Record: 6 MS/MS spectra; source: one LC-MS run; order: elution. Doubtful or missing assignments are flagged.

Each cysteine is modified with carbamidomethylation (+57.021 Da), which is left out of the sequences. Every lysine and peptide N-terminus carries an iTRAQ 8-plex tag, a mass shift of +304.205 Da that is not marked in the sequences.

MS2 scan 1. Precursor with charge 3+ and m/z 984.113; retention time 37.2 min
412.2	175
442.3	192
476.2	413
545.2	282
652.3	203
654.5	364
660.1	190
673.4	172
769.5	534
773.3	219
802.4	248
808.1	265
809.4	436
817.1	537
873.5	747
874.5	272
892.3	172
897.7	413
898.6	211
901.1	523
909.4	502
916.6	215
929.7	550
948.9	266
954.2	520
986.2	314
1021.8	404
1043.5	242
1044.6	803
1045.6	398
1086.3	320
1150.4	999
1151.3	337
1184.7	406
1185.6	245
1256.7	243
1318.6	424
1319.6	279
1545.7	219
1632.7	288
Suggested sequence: HLVDQM(+15.99)PDSSDSPAGLAEQCPGM(+31.99)R (80%)
Annotated peaks: 1150.4 (b19^2 or y10) | 1044.6 (b6) | 929.7 (b15^2) | 817.1 (b12^2) | 769.5 (b4) | 901.1 (b14^2) | 954.2 (y18^2) | 909.4 (y7) | 1318.6 (y12) | 897.7 (b5) | 1021.8 (b17^2) | 1045.6 (b6 isotope) | 654.5 (b3) | 1086.3 (b18^2) | 986.2 (b16^2) | 1632.7 (b12) | 1319.6 (y12 isotope) | 808.1 (b12-H2O^2) | 1256.7 (b8) | 1545.7 (b11) | 773.3 (b11^2) | 898.6 (b5 isotope) | 652.3 (y5) | 442.3 (b1) | 660.1 (y12^2) | 892.3 (y7-NH3 or b14-H2O^2)

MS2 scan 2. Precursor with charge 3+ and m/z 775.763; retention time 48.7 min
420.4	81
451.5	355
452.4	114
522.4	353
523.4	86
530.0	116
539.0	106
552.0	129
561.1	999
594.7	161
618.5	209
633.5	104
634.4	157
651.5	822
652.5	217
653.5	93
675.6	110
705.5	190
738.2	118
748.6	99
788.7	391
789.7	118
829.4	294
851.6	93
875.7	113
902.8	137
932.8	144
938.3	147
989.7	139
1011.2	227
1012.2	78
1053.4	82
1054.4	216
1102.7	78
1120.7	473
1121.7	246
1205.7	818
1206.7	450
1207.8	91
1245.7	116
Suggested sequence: SLLGLSNSEPN(+0.98)GSIEAK (90%)
Backbone bonds with an ion: 11 of 16
Annotated peaks: 561.1 (y8^2) | 651.5 (y3) | 1205.7 (b9) | 1120.7 (y8) | 1206.7 (b9 isotope) | 788.7 (b5) | 451.5 (y1) | 522.4 (y2) | 1121.7 (y8 isotope) | 652.5 (y3 isotope) | 618.5 (b3) | 634.4 (y3-NH3) | 938.3 (b16^2) | 989.7 (b7) | 902.8 (b15^2) | 552.0 (y8-H2O^2) | 738.2 (b12^2) | 789.7 (b5 isotope) | 530.0 (b8-H2O^2) | 452.4 (y1 isotope) | 875.7 (b6) | 675.6 (b4) | 539.0 (b8^2) | 633.5 (y3-H2O) | 851.6 (y5) | 523.4 (y2 isotope) | 1102.7 (y8-H2O)

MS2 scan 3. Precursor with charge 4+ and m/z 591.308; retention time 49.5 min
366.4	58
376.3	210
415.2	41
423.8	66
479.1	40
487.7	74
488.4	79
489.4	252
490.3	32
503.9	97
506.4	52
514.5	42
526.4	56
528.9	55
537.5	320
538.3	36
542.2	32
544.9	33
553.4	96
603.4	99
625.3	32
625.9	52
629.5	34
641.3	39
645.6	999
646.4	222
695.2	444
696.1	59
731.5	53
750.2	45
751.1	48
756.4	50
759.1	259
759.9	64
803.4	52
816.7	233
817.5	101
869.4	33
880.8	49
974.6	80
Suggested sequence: ALNQDQVIAVHIDN(+0.98)GFM(+15.99)R (98%)
Backbone bonds with an ion: 13 of 17
Annotated peaks: 645.6 (y11^2) | 695.2 (y12^2) | 537.5 (b7^2) | 759.1 (y13^2) | 489.4 (b2) | 816.7 (y14^2) | 376.3 (b1) | 603.4 (b3) | 503.9 (y8^2) | 553.4 (y9^2) | 974.6 (b6) | 526.4 (y4) | 731.5 (b4) | 756.4 (y6) | 641.3 (y5) | 629.5 (b9^2) | 869.4 (y7) | 490.3 (b2 isotope)

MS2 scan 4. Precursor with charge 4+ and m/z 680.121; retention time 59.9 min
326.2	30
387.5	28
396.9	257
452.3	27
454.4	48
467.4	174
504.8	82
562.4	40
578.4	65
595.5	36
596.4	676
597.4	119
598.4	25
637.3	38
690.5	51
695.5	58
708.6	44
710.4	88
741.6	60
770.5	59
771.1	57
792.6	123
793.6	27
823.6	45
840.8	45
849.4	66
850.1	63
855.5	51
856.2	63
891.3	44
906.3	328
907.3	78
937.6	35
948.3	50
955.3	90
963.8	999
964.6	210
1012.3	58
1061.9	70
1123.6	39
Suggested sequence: no reliable match

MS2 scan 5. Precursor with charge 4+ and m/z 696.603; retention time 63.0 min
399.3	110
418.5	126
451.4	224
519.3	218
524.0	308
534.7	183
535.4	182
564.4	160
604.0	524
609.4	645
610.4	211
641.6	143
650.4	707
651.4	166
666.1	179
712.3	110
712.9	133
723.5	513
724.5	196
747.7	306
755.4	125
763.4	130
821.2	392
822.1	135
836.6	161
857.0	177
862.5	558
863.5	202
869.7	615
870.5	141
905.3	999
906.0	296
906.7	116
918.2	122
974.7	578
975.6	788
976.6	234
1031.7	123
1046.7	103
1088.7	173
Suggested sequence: TEDPDLPAFYFDPLINPISHR, carrying a sodium ion in place of a proton (+21.982 Da) at an undetermined site (90%)
Annotated peaks: 905.3 (y15^2) | 975.6 (b6) | 650.4 (b3) | 609.4 (y5) | 869.7 (b12^2) | 974.7 (b14^2) | 862.5 (b5) | 604.0 (y15^3) | 723.5 (y6) | 821.2 (y13^2) | 524.0 (y9^2) | 747.7 (y12^2) | 976.6 (b6 isotope) | 610.4 (y5 isotope) | 863.5 (b5 isotope) | 724.5 (y6 isotope) | 535.4 (b2) | 666.1 (y11^2) | 651.4 (b3 isotope) | 836.6 (y7) | 641.6 (y16^3) | 918.2 (b13^2) | 399.3 (y3) | 712.3 (y18^3) | 1046.7 (y9)

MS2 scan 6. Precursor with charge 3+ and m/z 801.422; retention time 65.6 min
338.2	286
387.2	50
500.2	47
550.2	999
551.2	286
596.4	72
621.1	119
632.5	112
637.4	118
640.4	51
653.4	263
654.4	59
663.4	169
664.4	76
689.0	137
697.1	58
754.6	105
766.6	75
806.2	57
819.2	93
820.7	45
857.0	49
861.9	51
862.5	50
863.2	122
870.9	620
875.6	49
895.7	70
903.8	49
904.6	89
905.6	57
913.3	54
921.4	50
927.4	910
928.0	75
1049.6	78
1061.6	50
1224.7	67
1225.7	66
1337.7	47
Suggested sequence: not identified

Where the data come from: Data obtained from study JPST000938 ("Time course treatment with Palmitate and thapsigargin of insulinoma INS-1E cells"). Organism(s): Rattus rattus. The sample: material: INS-1E insulinoma cells; strain: INS-1E. enzyme=trypsin. Instrument used: LTQ Orbitrap Velos. Fragmentation used: CID. Fragment masses are of low resolution, good to about 0.5 m/z.